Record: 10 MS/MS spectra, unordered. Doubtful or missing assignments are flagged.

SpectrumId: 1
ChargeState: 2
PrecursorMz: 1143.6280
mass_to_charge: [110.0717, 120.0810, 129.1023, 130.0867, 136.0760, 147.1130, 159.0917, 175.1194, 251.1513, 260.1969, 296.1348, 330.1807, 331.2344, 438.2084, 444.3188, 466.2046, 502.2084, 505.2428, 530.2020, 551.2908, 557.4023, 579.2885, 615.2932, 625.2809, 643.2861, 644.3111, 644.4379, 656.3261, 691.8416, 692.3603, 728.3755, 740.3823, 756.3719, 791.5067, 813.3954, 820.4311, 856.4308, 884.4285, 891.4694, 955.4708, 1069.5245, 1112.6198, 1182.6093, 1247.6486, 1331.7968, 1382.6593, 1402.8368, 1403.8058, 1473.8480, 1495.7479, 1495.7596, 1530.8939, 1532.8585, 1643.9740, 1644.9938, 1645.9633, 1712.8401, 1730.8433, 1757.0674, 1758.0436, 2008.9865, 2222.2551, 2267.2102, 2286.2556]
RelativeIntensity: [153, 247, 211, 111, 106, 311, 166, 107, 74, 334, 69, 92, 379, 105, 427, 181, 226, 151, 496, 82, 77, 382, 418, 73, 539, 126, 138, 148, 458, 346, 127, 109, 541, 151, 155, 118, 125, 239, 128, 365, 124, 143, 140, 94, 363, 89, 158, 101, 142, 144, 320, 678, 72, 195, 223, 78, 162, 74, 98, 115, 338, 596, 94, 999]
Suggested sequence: SM[Oxidation]TGHLLGAAGGIEAIFSILAIK
Confidence: firm, 99%
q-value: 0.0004; Protein's organism: Bacillus subtilis; Observed mass: 2285.241 Da; Order not fixed by the main ion series: S1-H5
Ions assigned: y1 at 147.1130, y2 at 260.1969, y3 at 331.2344, y4 at 444.3188, y5 at 557.4023, y6 at 644.4379, y7 at 791.5067, y13 at 1331.7968, y14 at 1402.8368, y15 at 1473.8480, y16 at 1530.8939, y17 at 1643.9740, y18 at 1757.0674, b5 at 530.2020, b6 at 643.2861, b7 at 756.3719, b8 at 813.3954, b9 at 884.4285, b10 at 955.4708, b12 at 1069.5245, b13 at 1182.6093, b14++ at 656.3261, b15 at 1382.6593, b15++ at 691.8416, b16 at 1495.7596, y1-H2O at 129.1023, y1-NH3 at 130.0867, b5-CH4SO at 466.2046, b6-CH4SO at 579.2885, b6-H2O at 625.2809, b9-CH4SO at 820.4311, b10-CH4SO at 891.4694, b18-H2O++ at 856.4308, a5 at 502.2084, a6 at 615.2932, a7 at 728.3755, precursor at 2286.2556, internal-HL at 251.1513, internal-TGH at 296.1348, immonium H at 110.0717, immonium F at 120.0810

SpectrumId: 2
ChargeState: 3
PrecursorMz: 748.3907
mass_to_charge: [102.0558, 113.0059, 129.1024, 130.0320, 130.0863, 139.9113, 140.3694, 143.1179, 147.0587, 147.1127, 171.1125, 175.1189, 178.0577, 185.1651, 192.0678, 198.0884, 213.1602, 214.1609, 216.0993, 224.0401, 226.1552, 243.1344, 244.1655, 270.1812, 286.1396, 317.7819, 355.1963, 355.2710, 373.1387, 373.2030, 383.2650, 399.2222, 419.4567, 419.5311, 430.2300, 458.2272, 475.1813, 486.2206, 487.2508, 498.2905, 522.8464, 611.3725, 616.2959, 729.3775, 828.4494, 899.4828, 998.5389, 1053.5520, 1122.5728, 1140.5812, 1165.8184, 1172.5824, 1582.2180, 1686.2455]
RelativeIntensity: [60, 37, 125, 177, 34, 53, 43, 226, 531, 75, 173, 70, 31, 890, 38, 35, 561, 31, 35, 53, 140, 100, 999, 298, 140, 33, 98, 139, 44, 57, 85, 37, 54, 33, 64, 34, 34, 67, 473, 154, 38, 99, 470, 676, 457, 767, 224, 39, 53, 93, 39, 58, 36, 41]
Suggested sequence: VIGIDLGTTNSC[+71.0371]VAVLEGGEPK
Confidence: good, 90%
Protein's organism: Bacillus subtilis; Observed mass: 2242.150 Da
Ions assigned: y1 at 147.1127, y2 at 244.1655, y3 at 373.2030, y4 at 430.2300, y5 at 487.2508, y6 at 616.2959, y7 at 729.3775, y8 at 828.4494, y9 at 899.4828, y10 at 998.5389, b2 at 213.1602, b3 at 270.1812, b4 at 383.2650, b5 at 498.2905, b6 at 611.3725, y1-H2O at 129.1024, y1-NH3 at 130.0863, y2-H2O at 226.1552, y3-H2O at 355.1963, b11-H2O at 1053.5520, a2 at 185.1651, a4 at 355.2710, internal-IG-CO at 143.1179, internal-IG at 171.1125, internal-TN-H2O at 198.0884, internal-TN at 216.0993, internal-LE at 243.1344, internal-GID at 286.1396, internal-IGID at 399.2222, immonium E at 102.0558, b2 isotope at 214.1609

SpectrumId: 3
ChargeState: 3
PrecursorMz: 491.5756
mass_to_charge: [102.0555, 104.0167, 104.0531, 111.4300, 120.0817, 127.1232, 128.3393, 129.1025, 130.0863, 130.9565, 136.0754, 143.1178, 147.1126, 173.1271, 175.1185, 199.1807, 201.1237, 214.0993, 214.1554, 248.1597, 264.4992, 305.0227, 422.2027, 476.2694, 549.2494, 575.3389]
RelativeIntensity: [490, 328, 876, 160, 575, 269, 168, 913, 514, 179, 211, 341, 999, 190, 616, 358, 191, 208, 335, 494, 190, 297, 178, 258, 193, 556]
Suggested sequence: KYTMNEMVDITK
Confidence: good, 90%
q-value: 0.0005; Protein's organism: Bacillus subtilis; Observed mass: 1471.705 Da; Order not fixed by the main ion series: K1-M7, D9-I10
Ions assigned: y1 at 147.1126, y2 at 248.1597, y4 at 476.2694, y5 at 575.3389, y1-H2O at 129.1025, y1-NH3 at 130.0863, immonium E at 102.0555, immonium M at 104.0531, immonium Y at 136.0754

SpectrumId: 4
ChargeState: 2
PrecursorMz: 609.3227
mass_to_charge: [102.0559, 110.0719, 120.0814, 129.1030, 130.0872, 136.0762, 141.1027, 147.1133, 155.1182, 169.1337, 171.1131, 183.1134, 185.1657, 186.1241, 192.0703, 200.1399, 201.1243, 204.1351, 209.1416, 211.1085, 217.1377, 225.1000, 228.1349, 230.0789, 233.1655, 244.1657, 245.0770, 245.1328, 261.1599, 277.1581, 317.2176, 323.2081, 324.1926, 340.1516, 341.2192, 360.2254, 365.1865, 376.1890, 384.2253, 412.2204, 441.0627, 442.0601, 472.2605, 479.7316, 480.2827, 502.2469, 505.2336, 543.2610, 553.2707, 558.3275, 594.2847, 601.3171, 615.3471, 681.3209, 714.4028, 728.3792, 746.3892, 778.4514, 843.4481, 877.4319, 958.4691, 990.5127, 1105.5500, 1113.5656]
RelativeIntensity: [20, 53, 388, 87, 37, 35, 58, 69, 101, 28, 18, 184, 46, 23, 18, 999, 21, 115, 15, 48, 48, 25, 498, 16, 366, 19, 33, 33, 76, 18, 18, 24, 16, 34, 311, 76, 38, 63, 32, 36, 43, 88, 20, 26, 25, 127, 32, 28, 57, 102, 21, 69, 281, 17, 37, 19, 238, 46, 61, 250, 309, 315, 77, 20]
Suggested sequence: NILMMGPTGVGK
Confidence: firm, 99%
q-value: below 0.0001; Protein's organism: Bacillus subtilis; Observed mass: 1216.631 Da; Order not fixed by the main ion series: N1-I2, P7-T8, G9-V10
Ions assigned: y1 at 147.1133, y2 at 204.1351, y4 at 360.2254, y6 at 558.3275, y7 at 615.3471, y8 at 746.3892, y9 at 877.4319, y10 at 990.5127, b2 at 228.1349, b3 at 341.2192, b4 at 472.2605, y1-H2O at 129.1030, y1-NH3 at 130.0872, y2-H2O at 186.1241, y8-H2O at 728.3792, y8-NH3++ at 365.1865, b2-NH3 at 211.1085, b3-H2O at 323.2081, b3-NH3 at 324.1926, a2 at 200.1399, internal-LM-CO at 217.1377, internal-LM at 245.1328, internal-PTGVG at 412.2204

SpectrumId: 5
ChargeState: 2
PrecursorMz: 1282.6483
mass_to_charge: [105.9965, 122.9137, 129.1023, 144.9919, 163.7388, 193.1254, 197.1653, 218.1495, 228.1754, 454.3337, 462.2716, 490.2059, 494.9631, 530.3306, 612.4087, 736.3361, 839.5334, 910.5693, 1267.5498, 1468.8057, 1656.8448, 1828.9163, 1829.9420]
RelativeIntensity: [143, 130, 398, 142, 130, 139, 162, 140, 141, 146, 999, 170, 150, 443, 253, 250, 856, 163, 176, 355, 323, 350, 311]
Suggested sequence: GADM[Oxidation]VFVTAGMGGGTGTGAAPVIAQIAK
Confidence: good, 90%
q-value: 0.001; Protein's organism: Bacillus subtilis; Observed mass: 2563.282 Da; Order not fixed by the main ion series: G1-V5, F6-V7, T8-A9, G10-M11, T15-A19, P21-I23, A24-I26, A27-K28
Ions assigned: y2 at 218.1495, y5 at 530.3306, y8 at 839.5334, y9 at 910.5693, y17 at 1468.8057, y19 at 1656.8448, b5 at 490.2059, b7 at 736.3361, b14 at 1267.5498, y1-H2O at 129.1023

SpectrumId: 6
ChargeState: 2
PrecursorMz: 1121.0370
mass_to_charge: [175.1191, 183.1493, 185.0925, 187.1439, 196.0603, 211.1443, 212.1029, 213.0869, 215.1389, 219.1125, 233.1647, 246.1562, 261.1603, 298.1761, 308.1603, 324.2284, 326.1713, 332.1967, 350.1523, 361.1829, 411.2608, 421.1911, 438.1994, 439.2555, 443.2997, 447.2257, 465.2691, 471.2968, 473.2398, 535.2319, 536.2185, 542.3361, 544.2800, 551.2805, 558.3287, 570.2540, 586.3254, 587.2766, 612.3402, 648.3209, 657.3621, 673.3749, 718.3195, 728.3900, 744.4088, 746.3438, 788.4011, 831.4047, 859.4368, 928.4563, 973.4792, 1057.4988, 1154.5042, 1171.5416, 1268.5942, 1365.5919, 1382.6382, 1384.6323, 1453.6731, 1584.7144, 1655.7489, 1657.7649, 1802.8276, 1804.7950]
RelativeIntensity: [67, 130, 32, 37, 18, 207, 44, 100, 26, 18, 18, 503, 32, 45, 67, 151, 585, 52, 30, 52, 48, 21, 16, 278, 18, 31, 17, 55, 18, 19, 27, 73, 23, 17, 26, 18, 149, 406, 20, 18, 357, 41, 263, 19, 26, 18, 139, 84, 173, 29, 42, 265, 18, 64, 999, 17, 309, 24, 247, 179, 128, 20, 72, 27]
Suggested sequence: DPIIFAMANPNPEIMPEDAR
Confidence: firm, 99%
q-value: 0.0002; Protein's organism: Bacillus subtilis; Observed mass: 2240.059 Da; Order not fixed by the main ion series: D1-P2, P12-E13, P16-E17
Ions assigned: y1 at 175.1191, y2 at 246.1562, y3 at 361.1829, y5 at 587.2766, y6 at 718.3195, y7 at 831.4047, y9 at 1057.4988, y10 at 1171.5416, y11 at 1268.5942, y12 at 1382.6382, y13 at 1453.6731, y14 at 1584.7144, y15 at 1655.7489, y16 at 1802.8276, b2 at 213.0869, b3 at 326.1713, b4 at 439.2555, b5 at 586.3254, b6 at 657.3621, b7 at 788.4011, b8 at 859.4368, b9 at 973.4792, y5-NH3 at 570.2540, b3-H2O at 308.1603, a2 at 185.0925, a3 at 298.1761, a4 at 411.2608, a5 at 558.3287, internal-PI-CO at 183.1493, internal-PI at 211.1443, internal-NP at 212.1029, internal-FA at 219.1125, internal-IF-CO at 233.1647, internal-IF at 261.1603, internal-PII at 324.2284, internal-IFA at 332.1967, internal-FAM at 350.1523, internal-FAMA at 421.1911, internal-PNPE at 438.1994, internal-PIIF at 471.2968, internal-PIIFA at 542.3361, internal-PNPEI at 551.2805, internal-PIIFAM at 673.3749

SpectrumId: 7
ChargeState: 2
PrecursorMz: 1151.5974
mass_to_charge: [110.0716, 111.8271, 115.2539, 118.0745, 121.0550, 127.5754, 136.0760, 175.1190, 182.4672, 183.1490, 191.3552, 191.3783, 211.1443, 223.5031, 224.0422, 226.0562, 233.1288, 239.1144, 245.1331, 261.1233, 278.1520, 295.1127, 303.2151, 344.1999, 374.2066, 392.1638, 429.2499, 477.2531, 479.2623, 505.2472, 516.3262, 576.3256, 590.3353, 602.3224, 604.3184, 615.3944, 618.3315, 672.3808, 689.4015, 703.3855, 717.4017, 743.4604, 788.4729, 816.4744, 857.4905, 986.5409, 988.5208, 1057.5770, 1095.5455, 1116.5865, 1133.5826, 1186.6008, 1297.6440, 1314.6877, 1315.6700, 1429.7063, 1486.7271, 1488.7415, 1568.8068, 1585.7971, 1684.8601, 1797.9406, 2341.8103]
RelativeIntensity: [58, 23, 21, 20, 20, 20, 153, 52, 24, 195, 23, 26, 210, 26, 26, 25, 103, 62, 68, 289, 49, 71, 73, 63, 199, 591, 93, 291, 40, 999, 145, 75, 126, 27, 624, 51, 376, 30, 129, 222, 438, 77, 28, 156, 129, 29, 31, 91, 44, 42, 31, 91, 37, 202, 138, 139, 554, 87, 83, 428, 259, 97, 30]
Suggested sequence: IPYMLVVGDQEAENGAVNVRK
Confidence: firm, 99%
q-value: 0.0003; Protein's organism: Bacillus subtilis; Observed mass: 2301.180 Da; Order not fixed by the main ion series: I1-P2, G15-A16, N18-V19, R20-K21
Ions assigned: y2 at 303.2151, y4 at 516.3262, y5 at 615.3944, y7 at 743.4604, y8 at 857.4905, y9 at 986.5409, y10 at 1057.5770, y12 at 1314.6877, y13 at 1429.7063, y14 at 1486.7271, y15 at 1585.7971, y16 at 1684.8601, y17 at 1797.9406, b2 at 211.1443, b3 at 374.2066, b4 at 505.2472, b5 at 618.3315, b6 at 717.4017, b7 at 816.4744, b9 at 988.5208, b10 at 1116.5865, y12-NH3 at 1297.6440, a2 at 183.1490, a4 at 477.2531, a5 at 590.3353, a7 at 788.4729, internal-PY-CO at 233.1288, internal-ML at 245.1331, internal-PY at 261.1233, internal-YM at 295.1127, internal-MLV at 344.1999, internal-PYM at 392.1638, internal-PYMLV at 604.3184, internal-PYMLVV at 703.3855, immonium Y at 136.0760

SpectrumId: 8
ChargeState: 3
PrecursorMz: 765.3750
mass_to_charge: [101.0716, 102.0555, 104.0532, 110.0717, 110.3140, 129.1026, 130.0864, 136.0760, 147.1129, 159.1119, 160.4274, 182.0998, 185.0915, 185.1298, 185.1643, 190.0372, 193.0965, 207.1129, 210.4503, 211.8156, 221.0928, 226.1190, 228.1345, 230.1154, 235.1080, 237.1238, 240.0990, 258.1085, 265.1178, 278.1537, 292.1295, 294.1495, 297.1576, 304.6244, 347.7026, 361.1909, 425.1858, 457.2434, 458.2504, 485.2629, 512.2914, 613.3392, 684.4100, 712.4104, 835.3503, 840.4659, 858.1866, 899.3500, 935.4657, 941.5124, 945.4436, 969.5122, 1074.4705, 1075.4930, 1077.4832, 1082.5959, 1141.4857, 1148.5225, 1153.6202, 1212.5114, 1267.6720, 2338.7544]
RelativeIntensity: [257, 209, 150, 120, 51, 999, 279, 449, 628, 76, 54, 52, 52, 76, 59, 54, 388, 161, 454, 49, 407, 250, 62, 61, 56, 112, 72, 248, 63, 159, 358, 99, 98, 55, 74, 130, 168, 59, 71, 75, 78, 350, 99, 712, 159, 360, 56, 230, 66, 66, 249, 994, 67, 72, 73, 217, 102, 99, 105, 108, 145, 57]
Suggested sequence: RAGINTVQELANKTEEDM[Oxidation]MK
Confidence: fair, 80%
Alternatives: RAGINTVQELANKTEEDMM[Oxidation]K [speculative, 20%]
Positional isomers that this scan does not fully resolve.
Protein's organism: Bacillus subtilis; Observed mass: 2293.103 Da
Ions assigned, taking the likeliest candidate: y1 at 147.1129, y2 at 278.1537, y3 at 425.1858, y7 at 899.3500, y9 at 1141.4857, y10 at 1212.5114, b5 at 512.2914, b6 at 613.3392, b7 at 712.4104, b8 at 840.4659, b9 at 969.5122, b9++ at 485.2629, b10 at 1082.5959, b11 at 1153.6202, b12 at 1267.6720, b17++ at 935.4657, y1-H2O at 129.1026, y1-NH3 at 130.0864, y3-CH4SO at 361.1909, y7-CH4SO at 835.3503, y9-CH4SO at 1077.4832, y10-CH4SO at 1148.5225, b7-H2O++ at 347.7026, a7 at 684.4100, a9 at 941.5124, internal-LA at 185.1298, internal-IN at 228.1345, internal-QE-CO at 230.1154, internal-QE-H2O at 240.0990, internal-QE at 258.1085, immonium Q at 101.0716, immonium E at 102.0555, immonium M at 104.0532

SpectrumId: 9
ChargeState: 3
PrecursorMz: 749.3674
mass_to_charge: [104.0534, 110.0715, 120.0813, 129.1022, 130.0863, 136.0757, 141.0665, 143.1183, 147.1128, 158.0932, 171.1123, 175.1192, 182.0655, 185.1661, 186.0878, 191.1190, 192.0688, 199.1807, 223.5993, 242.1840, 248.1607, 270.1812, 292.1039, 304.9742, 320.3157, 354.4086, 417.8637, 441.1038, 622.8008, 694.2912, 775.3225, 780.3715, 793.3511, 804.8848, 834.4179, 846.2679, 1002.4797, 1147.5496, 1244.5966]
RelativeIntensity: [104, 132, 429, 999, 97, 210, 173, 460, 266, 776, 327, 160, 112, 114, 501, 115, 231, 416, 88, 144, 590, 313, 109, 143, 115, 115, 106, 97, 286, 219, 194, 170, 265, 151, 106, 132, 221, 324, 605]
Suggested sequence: NADDM[Oxidation]VIKVPPGTVVTDDDTK
Confidence: good, 90%
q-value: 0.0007; Protein's organism: Bacillus subtilis; Observed mass: 2245.080 Da; Order not fixed by the main ion series: N1-A2, D3-I7, K8-V9, P11-V14, T16-D19
Ions assigned: y1 at 147.1128, y2 at 248.1607, y6 at 694.2912, y7 at 793.3511, y11 at 1147.5496, y12 at 1244.5966, y12++ at 622.8008, b2 at 186.0878, b7 at 775.3225, b9 at 1002.4797, y1-H2O at 129.1022, y1-NH3 at 130.0863, a2 at 158.0932, internal-IK at 242.1840, immonium M at 104.0534

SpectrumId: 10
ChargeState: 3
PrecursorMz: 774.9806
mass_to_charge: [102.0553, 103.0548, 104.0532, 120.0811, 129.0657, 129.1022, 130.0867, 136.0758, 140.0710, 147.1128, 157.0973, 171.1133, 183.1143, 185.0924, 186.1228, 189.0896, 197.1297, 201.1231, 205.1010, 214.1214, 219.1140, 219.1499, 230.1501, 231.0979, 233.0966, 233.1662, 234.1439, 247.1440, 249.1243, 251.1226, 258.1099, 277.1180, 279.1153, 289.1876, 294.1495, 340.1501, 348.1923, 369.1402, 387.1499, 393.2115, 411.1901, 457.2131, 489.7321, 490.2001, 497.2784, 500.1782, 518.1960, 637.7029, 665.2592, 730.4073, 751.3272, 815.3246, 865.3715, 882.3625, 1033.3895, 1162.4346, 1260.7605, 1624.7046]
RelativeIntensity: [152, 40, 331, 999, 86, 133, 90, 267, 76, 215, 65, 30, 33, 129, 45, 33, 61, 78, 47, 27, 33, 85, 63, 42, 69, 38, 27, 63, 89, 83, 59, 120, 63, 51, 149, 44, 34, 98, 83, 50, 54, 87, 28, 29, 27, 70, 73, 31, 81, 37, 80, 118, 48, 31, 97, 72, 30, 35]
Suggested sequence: ETSSMFVTMFESMDNEYM[Oxidation]K
Confidence: good, 90%
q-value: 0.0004; Protein's organism: Bacillus subtilis; Observed mass: 2321.920 Da; Order not fixed by the main ion series: E1-T2, S3-F10, S12-M13, D14-E16
Ions assigned: y1 at 147.1128, y2 at 294.1495, y3 at 457.2131, y6 at 815.3246, y8 at 1033.3895, y9 at 1162.4346, b2 at 231.0979, y1-H2O at 129.1022, y1-NH3 at 130.0867, y2-CH4SO at 230.1501, y2-NH3 at 277.1180, y3-CH4SO at 393.2115, y6-CH4SO at 751.3272, y7-CH4SO at 882.3625, b4-H2O at 387.1499, b5-H2O at 518.1960, b6-H2O at 665.2592, b8-H2O at 865.3715, a1 at 102.0553, internal-VT-H2O at 183.1143, internal-VT at 201.1231, internal-TM-CO at 205.1010, internal-FV-CO at 219.1499, internal-TM at 233.0966, internal-FV at 247.1440, internal-MF-CO at 251.1226, internal-MF at 279.1153, internal-FVT at 348.1923, immonium M at 104.0532, immonium F at 120.0811, immonium Y at 136.0758

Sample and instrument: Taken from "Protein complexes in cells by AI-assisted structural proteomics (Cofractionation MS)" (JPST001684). The sample comes from Bacillus subtilis subsp. subtilis str. 168. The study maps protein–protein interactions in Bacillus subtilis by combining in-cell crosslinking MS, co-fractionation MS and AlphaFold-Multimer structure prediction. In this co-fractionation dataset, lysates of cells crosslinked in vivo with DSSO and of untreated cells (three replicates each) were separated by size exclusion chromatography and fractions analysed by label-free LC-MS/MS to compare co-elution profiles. enzyme=trypsin. MS instrument: Q Exactive.